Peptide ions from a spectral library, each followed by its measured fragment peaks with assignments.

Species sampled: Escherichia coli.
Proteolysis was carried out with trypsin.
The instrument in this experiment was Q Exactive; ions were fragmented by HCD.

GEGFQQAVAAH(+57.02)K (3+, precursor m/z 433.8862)
96.044 21
96.292 23
96.299 10
101.071 54 "Imm-Q"
102.055 36 "Imm-E"
110.071 12 "Imm-H"
113.071 5
114.055 5
120.081 79 "Imm-F"
124.039 31
124.047 5
129.066 10
129.103 5 "y1-H2O"
130.086 5 "y1-NH3"
141.066 100
142.051 8
143.118 8
146.092 10
147.113 7 "y1"
159.076 96 "a2"
165.103 6
167.080 7
167.093 69
170.045 6
175.119 4
177.102 59
187.071 42 "b2"
205.097 23
213.097 10
218.149 4
238.130 4
239.114 6
240.097 21
244.093 8 "b3"
254.150 7
257.124 11
266.124 13
276.134 12
284.135 5
311.134 15
323.181 15 "y2-H2O"
333.154 11 "int(GFQ)"
337.160 12 "int(AAH(+57.02))"
341.192 54 "y2"
355.170 6
368.157 5
382.203 8
410.204 6
412.230 20 "y3"
436.228 8 "int(VAAH(+57.02))"
446.244 18
446.735 23 "y8-NH3 2+"
454.237 5
483.266 44 "y4"
502.751 5
507.271 7
582.336 31 "y5"
653.371 27 "y6"
654.364 7
764.402 14 "y7-NH3"
781.421 11 "y7"
852.145 5
884.419 5
1192.327 5
Estimated probability: 0.90